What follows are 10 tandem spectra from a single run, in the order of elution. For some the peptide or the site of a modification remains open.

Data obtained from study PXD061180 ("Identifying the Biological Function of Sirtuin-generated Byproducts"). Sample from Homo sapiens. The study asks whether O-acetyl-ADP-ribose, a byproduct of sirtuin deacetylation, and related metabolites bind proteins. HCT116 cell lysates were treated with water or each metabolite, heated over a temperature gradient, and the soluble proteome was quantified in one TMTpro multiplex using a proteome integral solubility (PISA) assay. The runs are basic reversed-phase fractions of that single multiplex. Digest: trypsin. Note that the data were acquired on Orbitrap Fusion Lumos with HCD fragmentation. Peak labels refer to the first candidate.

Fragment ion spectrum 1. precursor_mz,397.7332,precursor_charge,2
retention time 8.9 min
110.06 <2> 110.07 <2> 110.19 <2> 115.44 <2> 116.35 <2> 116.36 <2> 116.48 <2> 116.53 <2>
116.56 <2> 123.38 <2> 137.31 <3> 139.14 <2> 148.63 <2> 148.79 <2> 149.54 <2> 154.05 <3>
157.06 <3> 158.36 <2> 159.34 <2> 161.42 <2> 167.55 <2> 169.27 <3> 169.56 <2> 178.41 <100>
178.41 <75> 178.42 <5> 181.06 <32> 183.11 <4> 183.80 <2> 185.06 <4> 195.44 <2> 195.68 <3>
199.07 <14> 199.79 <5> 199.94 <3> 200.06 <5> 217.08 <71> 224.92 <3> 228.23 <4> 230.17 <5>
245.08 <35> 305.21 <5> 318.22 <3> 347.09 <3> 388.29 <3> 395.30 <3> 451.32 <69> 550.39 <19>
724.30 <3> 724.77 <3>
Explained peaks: no assignments
Best match: unknown

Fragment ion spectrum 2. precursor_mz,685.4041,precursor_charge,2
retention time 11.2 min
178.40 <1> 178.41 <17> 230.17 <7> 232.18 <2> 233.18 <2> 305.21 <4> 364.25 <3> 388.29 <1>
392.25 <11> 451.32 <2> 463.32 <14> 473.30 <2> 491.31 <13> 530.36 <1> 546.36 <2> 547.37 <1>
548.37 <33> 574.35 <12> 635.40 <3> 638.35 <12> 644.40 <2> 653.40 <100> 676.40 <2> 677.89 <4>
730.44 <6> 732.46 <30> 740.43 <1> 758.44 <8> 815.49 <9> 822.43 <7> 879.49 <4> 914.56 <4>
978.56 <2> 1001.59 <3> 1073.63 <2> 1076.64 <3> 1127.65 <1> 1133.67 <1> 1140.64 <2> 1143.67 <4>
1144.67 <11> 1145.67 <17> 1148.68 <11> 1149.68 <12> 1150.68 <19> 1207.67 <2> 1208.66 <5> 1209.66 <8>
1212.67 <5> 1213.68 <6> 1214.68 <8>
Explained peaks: 305.21 [tag ion]; 364.25 [a1]; 392.25 [b1]; 451.32 [y1]; 463.32 [a2]; 473.30 [b2-H2O]; 491.31 [b2]; 530.36 [y2-H2O]; 548.37 [y2]; 574.35 [b3-CH4SO]; 638.35 [b3]; 653.40 [parent-CH4SO²⁺]; 676.40 [parent-H2O²⁺]; 732.46 [y4]; 758.44 [b5-CH4SO]; 815.49 [y5-CH4SO]; 822.43 [b5]; 879.49 [y5]; 914.56 [y6-CH4SO]; 978.56 [y6]
Best match: (tmtpro)-SVM(ox)SPPK(tmtpro) (confidence 0.15); else (tmtpro)-SVSM(ox)PPK(tmtpro) (confidence 0.15); else (tmtpro)-VSPM(ox)SPK(tmtpro) (confidence 0.10)

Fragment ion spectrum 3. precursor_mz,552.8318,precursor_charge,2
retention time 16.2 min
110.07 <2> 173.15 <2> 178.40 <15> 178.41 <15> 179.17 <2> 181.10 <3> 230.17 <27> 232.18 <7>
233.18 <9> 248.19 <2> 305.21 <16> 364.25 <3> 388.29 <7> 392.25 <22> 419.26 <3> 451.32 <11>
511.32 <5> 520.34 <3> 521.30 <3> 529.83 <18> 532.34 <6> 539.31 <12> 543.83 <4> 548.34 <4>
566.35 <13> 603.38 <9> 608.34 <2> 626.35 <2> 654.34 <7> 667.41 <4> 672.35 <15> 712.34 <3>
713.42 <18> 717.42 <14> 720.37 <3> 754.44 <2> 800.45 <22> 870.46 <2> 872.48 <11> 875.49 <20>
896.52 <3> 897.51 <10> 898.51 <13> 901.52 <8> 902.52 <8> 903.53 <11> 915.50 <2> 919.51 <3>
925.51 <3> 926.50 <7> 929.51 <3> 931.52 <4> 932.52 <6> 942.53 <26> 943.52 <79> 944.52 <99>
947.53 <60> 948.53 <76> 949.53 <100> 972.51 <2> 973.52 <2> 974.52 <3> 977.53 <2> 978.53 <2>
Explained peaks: no assignments
Best match: none found

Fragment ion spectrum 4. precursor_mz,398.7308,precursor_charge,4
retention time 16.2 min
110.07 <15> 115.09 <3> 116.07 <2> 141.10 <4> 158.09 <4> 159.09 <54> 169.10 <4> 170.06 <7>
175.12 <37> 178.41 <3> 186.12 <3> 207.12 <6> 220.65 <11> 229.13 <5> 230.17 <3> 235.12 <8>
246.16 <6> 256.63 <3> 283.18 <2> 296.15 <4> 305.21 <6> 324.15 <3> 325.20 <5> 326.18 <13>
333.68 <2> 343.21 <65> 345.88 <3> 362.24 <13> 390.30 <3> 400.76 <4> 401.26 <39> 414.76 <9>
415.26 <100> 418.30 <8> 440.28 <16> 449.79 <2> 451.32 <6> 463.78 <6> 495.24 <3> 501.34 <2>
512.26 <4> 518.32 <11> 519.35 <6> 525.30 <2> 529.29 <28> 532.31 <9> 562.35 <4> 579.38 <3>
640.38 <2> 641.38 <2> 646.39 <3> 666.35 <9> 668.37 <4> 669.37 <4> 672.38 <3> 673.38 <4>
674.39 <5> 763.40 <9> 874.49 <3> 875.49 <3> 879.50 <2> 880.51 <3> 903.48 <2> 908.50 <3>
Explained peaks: no assignments
Best match: no confident match

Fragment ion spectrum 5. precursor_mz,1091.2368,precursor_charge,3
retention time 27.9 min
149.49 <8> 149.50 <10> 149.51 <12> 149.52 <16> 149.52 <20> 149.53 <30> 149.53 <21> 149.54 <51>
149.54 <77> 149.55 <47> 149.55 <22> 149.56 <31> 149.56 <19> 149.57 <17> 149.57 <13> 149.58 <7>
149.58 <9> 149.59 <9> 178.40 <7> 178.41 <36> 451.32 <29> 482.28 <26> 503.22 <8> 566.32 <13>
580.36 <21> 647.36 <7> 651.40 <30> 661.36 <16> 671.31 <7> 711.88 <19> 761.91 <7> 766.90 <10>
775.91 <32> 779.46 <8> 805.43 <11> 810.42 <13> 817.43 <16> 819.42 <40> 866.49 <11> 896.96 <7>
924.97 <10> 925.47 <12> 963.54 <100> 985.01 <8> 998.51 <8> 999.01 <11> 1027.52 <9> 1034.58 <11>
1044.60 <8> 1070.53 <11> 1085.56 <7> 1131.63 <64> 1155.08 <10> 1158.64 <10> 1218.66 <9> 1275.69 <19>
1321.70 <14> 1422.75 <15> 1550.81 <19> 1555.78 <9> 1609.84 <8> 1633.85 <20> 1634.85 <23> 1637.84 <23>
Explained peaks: no assignments
Best match: unknown

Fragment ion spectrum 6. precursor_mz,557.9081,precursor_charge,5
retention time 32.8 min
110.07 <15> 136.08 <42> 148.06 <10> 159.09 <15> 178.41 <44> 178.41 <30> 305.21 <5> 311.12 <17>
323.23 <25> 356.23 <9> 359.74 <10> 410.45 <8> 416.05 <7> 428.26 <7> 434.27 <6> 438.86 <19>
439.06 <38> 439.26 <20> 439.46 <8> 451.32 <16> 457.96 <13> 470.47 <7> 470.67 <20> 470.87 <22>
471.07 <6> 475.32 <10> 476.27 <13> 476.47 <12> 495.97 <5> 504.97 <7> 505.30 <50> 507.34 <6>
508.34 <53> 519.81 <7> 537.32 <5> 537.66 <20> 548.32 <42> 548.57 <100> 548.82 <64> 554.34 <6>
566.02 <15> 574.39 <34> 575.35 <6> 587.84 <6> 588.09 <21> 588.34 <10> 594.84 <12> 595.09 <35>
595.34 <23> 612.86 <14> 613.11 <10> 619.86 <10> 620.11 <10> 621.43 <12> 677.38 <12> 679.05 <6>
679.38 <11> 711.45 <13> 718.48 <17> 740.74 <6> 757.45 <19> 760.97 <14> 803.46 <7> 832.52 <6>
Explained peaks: no assignments
Best match: unidentified

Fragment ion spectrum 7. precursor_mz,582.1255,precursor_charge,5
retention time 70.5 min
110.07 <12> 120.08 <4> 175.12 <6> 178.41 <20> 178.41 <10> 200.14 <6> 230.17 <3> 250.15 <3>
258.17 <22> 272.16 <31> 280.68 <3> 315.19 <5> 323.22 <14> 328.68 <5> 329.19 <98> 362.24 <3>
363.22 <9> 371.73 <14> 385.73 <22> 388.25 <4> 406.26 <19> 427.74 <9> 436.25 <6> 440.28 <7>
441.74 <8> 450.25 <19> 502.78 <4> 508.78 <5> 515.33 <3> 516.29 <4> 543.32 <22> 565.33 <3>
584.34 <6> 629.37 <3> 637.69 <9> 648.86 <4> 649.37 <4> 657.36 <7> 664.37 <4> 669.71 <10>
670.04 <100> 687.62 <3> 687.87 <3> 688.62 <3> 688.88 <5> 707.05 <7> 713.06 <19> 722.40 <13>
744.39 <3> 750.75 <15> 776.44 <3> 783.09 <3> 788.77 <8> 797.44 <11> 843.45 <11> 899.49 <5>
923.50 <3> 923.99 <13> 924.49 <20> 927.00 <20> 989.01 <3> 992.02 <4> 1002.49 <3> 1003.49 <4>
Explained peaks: no assignments
Best match: unassigned

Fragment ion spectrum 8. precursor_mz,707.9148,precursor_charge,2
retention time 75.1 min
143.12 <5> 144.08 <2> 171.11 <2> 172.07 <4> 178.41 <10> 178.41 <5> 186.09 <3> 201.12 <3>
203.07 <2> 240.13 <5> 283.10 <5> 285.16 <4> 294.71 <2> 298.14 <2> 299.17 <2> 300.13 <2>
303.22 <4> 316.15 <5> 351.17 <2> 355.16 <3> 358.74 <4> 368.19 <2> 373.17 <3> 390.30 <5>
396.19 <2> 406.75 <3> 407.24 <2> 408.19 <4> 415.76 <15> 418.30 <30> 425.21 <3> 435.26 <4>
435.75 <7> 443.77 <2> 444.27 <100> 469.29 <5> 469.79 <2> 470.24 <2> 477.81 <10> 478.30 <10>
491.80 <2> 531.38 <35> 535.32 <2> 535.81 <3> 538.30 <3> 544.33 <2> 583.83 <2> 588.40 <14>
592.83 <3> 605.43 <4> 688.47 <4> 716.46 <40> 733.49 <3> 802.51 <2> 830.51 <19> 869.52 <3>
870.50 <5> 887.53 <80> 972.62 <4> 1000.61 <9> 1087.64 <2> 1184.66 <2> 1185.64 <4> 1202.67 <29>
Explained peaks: no assignments
Best match: unassigned

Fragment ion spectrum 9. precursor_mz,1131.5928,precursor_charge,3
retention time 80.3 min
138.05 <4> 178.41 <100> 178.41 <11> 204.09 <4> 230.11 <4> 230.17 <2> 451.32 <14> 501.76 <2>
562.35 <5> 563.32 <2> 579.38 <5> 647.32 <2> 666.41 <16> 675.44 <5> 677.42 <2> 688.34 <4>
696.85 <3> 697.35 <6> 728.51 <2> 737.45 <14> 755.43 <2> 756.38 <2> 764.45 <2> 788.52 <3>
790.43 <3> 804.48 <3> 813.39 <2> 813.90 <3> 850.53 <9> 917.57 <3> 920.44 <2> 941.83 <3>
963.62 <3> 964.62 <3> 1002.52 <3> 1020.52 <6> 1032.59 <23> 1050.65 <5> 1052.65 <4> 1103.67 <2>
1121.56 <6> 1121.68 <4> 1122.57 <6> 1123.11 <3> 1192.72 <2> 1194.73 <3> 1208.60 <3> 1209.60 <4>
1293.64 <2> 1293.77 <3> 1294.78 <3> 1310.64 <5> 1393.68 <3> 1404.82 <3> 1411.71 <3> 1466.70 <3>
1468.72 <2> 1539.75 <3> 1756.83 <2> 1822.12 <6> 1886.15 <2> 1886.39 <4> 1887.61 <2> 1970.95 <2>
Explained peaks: no assignments
Best match: not identified
Some peaks fit a peptide that may have been co-isolated: (tmtpro)-EQLDTETSTTQSETIQTAASLLASQK(tmtpro) [z=3] - 451.32 [y1]; 579.38 [y2]; 666.41 [y3]; 737.45 [y4]; 790.43 [b4]; 850.53 [y5]; 963.62 [y6]; 1020.52 [b6]; 1050.65 [y7]; 1121.56 [b7]; 1121.68 [y8]; 1192.72 [y9]; 1208.60 [b8]; 1293.77 [y10]

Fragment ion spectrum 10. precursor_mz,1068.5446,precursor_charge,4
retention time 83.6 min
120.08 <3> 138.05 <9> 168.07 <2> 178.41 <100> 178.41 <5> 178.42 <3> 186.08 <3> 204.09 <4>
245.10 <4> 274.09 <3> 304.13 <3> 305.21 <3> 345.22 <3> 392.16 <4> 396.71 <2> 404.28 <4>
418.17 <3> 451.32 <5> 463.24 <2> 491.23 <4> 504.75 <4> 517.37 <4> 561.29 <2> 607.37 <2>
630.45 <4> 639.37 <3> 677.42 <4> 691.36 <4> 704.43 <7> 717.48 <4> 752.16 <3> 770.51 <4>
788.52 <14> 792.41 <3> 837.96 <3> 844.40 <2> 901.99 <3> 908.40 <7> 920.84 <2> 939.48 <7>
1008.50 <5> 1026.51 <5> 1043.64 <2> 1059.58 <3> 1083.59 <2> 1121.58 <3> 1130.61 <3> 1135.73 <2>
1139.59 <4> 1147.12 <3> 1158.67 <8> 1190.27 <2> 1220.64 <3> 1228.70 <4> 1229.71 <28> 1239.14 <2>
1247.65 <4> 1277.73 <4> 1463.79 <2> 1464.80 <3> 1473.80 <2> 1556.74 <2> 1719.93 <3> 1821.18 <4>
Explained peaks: no assignments
Best match: no peptide assigned